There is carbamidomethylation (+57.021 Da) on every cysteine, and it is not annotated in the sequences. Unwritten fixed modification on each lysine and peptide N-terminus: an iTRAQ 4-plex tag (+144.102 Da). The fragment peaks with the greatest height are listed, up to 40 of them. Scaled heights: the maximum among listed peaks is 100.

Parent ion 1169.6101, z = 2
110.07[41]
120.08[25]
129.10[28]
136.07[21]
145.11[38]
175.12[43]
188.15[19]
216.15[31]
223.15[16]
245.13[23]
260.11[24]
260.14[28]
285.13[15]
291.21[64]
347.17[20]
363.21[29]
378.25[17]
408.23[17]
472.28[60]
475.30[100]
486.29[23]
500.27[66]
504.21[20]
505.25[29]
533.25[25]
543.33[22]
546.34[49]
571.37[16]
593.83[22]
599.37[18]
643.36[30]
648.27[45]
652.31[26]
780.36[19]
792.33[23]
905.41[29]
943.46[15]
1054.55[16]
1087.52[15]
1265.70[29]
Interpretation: DSWN(deam)SGIISVMSALSVAPSK
P(correct): 99%
Runners-up: none
PTMs: deamidation on N4 | Elemental formula: C97[13C]6H168N24[15N]2O33S | Matched intensity: 40% | Cleavages seen: 10 of 19 | Protein: MICOS complex subunit MIC13 (Micos13, Q8R404) | Observed mass: 2337.206 Da | Residues whose order the peaks leave open: S5-G6, I8-V16
Assignments: 475.30 y3, 291.21 y1, 546.34 y4, 648.27 b4, 145.11 whole tag, 905.41 b7, 505.25 a3, 260.14 b1, 533.25 b3, 792.33 b6, 347.17 b2, 378.25 y2, 1087.52 b9-H2O

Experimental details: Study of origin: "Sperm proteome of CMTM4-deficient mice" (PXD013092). Sample origin: Mus musculus. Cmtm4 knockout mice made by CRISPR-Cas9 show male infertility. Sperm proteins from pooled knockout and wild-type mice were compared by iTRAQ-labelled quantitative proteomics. The sample: material: sperm; itraq mix: Cmtm4 knockout and wild type. The peptides come from proteins digested with trypsin. Instrument = Q Exactive.